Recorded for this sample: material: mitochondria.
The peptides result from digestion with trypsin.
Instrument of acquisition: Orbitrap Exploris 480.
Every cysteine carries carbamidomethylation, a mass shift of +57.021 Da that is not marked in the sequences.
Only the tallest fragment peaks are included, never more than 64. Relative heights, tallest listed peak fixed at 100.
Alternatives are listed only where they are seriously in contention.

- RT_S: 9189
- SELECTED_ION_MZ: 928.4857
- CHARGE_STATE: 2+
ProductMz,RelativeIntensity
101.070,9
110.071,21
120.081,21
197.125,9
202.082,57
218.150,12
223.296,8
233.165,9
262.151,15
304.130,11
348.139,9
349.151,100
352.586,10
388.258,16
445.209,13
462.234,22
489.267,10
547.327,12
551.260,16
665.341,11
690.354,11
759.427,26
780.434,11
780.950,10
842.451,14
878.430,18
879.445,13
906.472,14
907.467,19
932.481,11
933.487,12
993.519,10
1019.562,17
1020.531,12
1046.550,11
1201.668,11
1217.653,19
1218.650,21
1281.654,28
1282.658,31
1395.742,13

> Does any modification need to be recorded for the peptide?
Yes. Modification(s): oxidation on M9.

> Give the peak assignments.
218.150 y2 +AK, 388.258 y4 +AV, 759.427 y9, 906.472 y10 +M[+15.9949], 1019.562 y11 +L, 1281.654 y13 +DF, 202.082 b2 +SN, 349.151 b3 +F, 462.234 b4 +L, 690.354 b6 +ID, 1217.653 y13-CH4SO, 445.209 b4-NH3, 932.481 b8-H2O, 489.267 internal-FLID, 120.081 imm(F), 933.487 b8-H2O isotope, 1218.650 y13-CH4SO isotope, 1282.658 y13 isotope

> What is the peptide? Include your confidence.
SNFLIDFLM[+15.9949]GGVSAAVAK
Confidence: 0.99